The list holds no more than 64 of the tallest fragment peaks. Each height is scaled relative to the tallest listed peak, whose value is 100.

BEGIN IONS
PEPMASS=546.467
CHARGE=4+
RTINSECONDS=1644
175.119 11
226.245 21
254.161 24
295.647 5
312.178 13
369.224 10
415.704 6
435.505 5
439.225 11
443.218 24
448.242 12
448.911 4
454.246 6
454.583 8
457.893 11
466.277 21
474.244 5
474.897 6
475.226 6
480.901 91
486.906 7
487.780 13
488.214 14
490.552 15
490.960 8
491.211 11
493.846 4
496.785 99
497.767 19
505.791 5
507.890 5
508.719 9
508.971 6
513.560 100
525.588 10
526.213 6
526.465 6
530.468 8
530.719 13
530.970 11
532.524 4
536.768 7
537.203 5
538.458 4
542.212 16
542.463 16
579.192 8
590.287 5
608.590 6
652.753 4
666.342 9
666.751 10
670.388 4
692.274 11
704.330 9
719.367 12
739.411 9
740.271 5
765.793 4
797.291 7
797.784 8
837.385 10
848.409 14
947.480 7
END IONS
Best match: C[Trioxidation]AHHNNHHEGFM[Oxidation]NFMHR, speculative, 30%
Neutral mass: 2181.839 Da
Peak labels:
  175.119 y1
  295.647 y4 2+
  312.178 y2
  443.218 y3
  490.960 y15 4+
  491.211 y7-NH3 2+
  493.846 b12 3+
  508.719 y16 4+
  508.971 y16 4+ iso1
  530.468 precursor-CH4SO 4+
  530.719 precursor-CH4SO 4+ iso1
  530.970 precursor-CH4SO 4+ iso2
  542.212 precursor-NH3 4+
  542.463 precursor-NH3 4+ iso1
  590.287 y4
  608.590 y14 3+
  666.751 b11 2+
  704.330 y5
  740.271 b12 2+
  797.291 b13 2+

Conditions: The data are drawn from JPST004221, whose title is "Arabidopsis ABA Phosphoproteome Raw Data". Species: Arabidopsis thaliana. Sample conditions: strain: Col-0; genotype: wild type; material: shoot; treatment: abscisic acid (ABA); dose: 50 µM; time: 90 min; extract: phosphopeptide enrichment (HAMMOC). Cleavage enzyme: trypsin. The instrument in this experiment was Q Exactive; ions were fragmented by HCD.